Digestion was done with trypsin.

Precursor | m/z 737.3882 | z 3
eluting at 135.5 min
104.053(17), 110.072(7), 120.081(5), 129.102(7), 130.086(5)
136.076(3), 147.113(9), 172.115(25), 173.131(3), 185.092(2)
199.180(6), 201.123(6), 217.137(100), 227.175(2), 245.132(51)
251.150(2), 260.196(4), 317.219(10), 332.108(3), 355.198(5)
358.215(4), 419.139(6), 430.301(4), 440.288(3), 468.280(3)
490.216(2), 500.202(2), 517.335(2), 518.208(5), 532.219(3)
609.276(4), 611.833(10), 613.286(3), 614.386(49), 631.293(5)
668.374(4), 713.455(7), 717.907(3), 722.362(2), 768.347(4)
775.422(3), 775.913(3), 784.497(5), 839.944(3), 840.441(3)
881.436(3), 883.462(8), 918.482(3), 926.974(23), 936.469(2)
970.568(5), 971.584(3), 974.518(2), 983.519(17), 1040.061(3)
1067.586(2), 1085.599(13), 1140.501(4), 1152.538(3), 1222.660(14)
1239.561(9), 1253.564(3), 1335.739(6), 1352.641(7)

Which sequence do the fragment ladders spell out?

The precursor's neutral mass is 2209.143 Da, given m/z 737.3882 and charge 3+.

Start at 19.018 (water plus a proton) and follow the y series from the C-terminus:
y1 147.113: +128.095 = K
y2 260.196: +113.083 = L/I
y3 317.219: +57.023 = G
y4 430.301: +113.082 = L/I
y5 517.335: +87.034 = S
y6 614.386: +97.051 = P
y7 713.455: +99.069 = V
y8 784.497: +71.042 = A
y9 970.568: +186.071 = W
y10 1085.599: +115.031 = perhaps D
y11 1222.660: +137.061 = H
y12 1335.739: +113.079 = L/I
The whole peptide (MH+) lies 874.41 above the last y ion, matching an unresolved gap

From a start of one proton (1.007), the b ions read from the N-terminal end:
b2 245.132: +244.125 = a gap that fits F + P, or L/I + M (order open)
b3 358.215: +113.083 = L/I

Across the two ladders, b 358.215 to the complement of y 1335.739: 517.20 = an unresolved gap

From these steps alone: [244.125]L[517.20]LH[115.031]WAVPSLGLK. Read L as L or I.

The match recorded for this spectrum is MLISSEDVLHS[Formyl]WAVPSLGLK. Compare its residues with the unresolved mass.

ML weighs 244.125, for the gap of 244.125.
SSEDV weighs 517.202, for the gap of 517.20.
S[Formyl] weighs 115.027, for the gap of 115.031.
Calculated mass 2209.145 Da; observed 2209.143 Da.

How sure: high, 90%
Peak identities: 104.053 is imm M, 110.072 is imm H, 129.102 is y1-H2O, 130.086 is y1-NH3, 147.113 is y1, 185.092 is int. PS, 199.180 is int. LI-CO, 201.123 is int. IS, 217.137 is a2, 227.175 is int. LI, 245.132 is b2, 251.150 is int. LH, 260.196 is y2, 317.219 is y3, 332.108 is int. SED, 355.198 is int. AVPS, 358.215 is b3, 419.139 is int. SSED, 430.301 is y4, 468.280 is int. PSLGL, 517.335 is y5, 611.833 is y11++, 614.386 is y6, 668.374 is y12++, 713.455 is y7, 717.907 is y13++, 775.422 is y14++, 784.497 is y8, 839.944 is y15++, 840.441 is y15++ 13C, 883.462 is y16++, 926.974 is y17++, 970.568 is y9, 974.518 is y18-H2O++, 983.519 is y18++, 1040.061 is y19++, 1067.586 is y10-H2O, 1085.599 is y10, 1222.660 is y11, 1335.739 is y12